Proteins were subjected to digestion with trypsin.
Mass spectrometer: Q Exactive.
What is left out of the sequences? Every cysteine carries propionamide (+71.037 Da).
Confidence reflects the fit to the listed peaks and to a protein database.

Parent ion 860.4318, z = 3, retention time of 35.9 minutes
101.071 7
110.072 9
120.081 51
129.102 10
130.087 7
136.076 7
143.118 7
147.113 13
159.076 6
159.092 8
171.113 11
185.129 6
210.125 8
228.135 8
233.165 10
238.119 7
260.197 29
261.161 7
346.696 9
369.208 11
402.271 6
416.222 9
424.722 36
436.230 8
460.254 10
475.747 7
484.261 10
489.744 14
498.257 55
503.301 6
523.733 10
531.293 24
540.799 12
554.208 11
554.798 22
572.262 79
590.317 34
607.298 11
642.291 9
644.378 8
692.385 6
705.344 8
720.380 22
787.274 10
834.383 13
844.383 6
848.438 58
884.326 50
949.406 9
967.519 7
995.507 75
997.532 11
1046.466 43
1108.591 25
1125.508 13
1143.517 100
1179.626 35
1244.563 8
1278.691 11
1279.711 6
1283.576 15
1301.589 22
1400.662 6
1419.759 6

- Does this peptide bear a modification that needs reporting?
  No, nothing to report.

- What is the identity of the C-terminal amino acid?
  K, lysine.

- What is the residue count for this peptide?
  Number of residues: 26.

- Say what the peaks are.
  y1 +K 147.113
y2 +L 260.197
y6 590.317
y7 +D 705.344
y8 +E 834.383
y9 +D 949.406
y10 +P 1046.466
y10^2 523.733
y11 +P 1143.517
y11^2 572.262
y12 +T 1244.563
y13 +G 1301.589
y14 +V 1400.662
b3 +AGV 228.135
b5 +AH 436.230
b7 +GN 607.298
b8 +I 720.380
b9 +Q 848.438
b9^2 424.722
b10 +F 995.507
b10^2 498.257
b11 +I 1108.591
b11^2 554.798
b12 +A 1179.626
b13 +V 1278.691
y1-18 129.102
y1-17 130.087
y11-18 1125.508
y13-18 1283.576
y13-18^2 642.291
b3-18 210.125
b10-17^2 489.744
a2 101.071
a8 692.385
int VA-28 143.118
int GT 159.076
int VA 171.113
int IA 185.129
int FI-28 233.165
int FI 261.161
int QFIA 460.254
int PPDED 554.208
H immonium 110.072
F immonium 120.081

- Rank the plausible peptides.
  AGVAHGNIQFIAVGTPPDEDGSADLK - 99%

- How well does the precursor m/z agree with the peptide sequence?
  Theory gives m/z 860.4294; the error is then +2.8 ppm.